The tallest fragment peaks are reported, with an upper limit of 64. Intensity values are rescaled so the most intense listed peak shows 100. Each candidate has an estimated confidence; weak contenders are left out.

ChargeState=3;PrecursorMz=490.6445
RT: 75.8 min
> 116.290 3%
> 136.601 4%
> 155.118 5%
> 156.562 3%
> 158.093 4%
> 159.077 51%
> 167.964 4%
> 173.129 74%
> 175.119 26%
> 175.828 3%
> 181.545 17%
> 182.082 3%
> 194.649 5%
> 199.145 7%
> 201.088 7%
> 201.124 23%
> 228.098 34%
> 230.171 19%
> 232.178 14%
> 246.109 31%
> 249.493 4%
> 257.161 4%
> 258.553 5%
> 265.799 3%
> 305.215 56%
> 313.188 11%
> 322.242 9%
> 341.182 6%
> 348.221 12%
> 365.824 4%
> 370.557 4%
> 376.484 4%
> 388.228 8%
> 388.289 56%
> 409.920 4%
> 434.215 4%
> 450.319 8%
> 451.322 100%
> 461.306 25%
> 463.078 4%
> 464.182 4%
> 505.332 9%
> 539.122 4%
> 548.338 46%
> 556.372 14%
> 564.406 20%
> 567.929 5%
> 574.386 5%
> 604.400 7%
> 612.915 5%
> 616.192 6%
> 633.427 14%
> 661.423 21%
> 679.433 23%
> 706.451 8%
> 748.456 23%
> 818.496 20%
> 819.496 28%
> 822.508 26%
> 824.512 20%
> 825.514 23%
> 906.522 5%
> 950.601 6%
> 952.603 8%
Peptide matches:
1) SASIK(tmtpro)DIK(tmtpro) - 99%
Chemical formula: C53[13C]14H118N12[15N]4O19
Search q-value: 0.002
Organism: Mus musculus
Observed mass: 1468.912 Da
Ions assigned:
> 116.290 3% n/a
> 136.601 4% n/a
> 155.118 5% n/a
> 156.562 3% n/a
> 158.093 4% n/a
> 159.077 51% b2
> 167.964 4% n/a
> 173.129 74% n/a
> 175.119 26% n/a
> 175.828 3% n/a
> 181.545 17% n/a
> 182.082 3% n/a
> 194.649 5% n/a
> 199.145 7% n/a
> 201.088 7% n/a
> 201.124 23% n/a
> 228.098 34% b3-H2O
> 230.171 19% n/a
> 232.178 14% n/a
> 246.109 31% b3
> 249.493 4% n/a
> 257.161 4% n/a
> 258.553 5% n/a
> 265.799 3% n/a
> 305.215 56% whole tag
> 313.188 11% n/a
> 322.242 9% n/a
> 341.182 6% b4-H2O
> 348.221 12% n/a
> 365.824 4% n/a
> 370.557 4% n/a
> 376.484 4% n/a
> 388.228 8% n/a
> 388.289 56% n/a
> 409.920 4% n/a
> 434.215 4% n/a
> 450.319 8% n/a
> 451.322 100% y1
> 461.306 25% n/a
> 463.078 4% n/a
> 464.182 4% n/a
> 505.332 9% n/a
> 539.122 4% n/a
> 548.338 46% n/a
> 556.372 14% y4²⁺
> 564.406 20% y2
> 567.929 5% n/a
> 574.386 5% n/a
> 604.400 7% y5-NH3²⁺
> 612.915 5% y5²⁺
> 616.192 6% n/a
> 633.427 14% internal SIK(tmtpro)
> 661.423 21% y3-H2O
> 679.433 23% y3
> 706.451 8% n/a
> 748.456 23% internal SIK(tmtpro)D
> 818.496 20% n/a
> 819.496 28% n/a
> 822.508 26% n/a
> 824.512 20% n/a
> 825.514 23% n/a
> 906.522 5% b6
> 950.601 6% n/a
> 952.603 8% n/a

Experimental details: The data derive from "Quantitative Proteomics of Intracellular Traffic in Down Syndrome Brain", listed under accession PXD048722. The sample is from Mus musculus. Sample conditions: strain: Ts65Dn x B6C3F1 offspring; material: cerebral cortex synaptic fraction; extract: Triton-insoluble synaptic fraction. The proteins had been digested by trypsin. Analysis was carried out on Orbitrap Fusion.